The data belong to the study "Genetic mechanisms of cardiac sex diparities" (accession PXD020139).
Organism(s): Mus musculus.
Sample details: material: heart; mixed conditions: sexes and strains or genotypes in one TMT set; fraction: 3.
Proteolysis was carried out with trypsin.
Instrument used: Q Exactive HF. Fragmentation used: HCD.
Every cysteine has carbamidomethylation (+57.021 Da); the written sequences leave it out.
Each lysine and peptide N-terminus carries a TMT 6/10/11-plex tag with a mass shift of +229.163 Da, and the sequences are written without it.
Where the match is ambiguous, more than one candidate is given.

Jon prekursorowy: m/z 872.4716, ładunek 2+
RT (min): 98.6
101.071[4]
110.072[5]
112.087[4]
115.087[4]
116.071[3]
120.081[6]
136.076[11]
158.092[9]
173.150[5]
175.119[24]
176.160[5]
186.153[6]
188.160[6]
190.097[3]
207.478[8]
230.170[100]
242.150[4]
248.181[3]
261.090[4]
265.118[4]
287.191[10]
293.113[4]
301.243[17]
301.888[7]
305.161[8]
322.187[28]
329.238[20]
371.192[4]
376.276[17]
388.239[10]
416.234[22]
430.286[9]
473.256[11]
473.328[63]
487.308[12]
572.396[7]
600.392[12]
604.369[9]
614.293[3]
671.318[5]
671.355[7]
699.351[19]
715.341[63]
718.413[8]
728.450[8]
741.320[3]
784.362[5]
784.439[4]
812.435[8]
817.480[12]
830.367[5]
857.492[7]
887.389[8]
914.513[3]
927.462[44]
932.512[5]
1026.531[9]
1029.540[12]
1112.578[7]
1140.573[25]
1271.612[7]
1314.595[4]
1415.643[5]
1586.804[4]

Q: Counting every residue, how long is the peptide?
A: 12 residues in total.

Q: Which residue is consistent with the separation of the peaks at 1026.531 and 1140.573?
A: Delta = 114.042; match: asparagine (N) (residue mass 114.043).

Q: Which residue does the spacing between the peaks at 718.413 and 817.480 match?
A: Gap of 99.067 observed, consistent with residue mass 99.068 for valine (V).

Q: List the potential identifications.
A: GEGPELDVNMPK
P(correct): 99%

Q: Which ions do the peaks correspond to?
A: 376.276 y1; 473.328 y2; 604.369 y3; 718.413 y4; 817.480 y5; 932.512 y6; 287.191 b1; 416.234 b2; 473.256 b3; 699.351 b5; 812.435 b6; 927.462 b7; 1026.531 b8; 1140.573 b9; 1271.612 b10; 388.239 a2; 671.355 a5; 784.439 a6; 1112.578 a9; 230.170 cleaved tag

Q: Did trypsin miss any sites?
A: No site was missed.

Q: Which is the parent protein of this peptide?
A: AHNAK nucleoprotein (Ahnak, E9Q616), residues 1012 to 1023.

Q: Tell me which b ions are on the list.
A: b1, b2, b3, b5, b6, b7, b8, b9 and b10.

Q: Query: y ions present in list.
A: y1, y2, y3, y4, y5 and y6.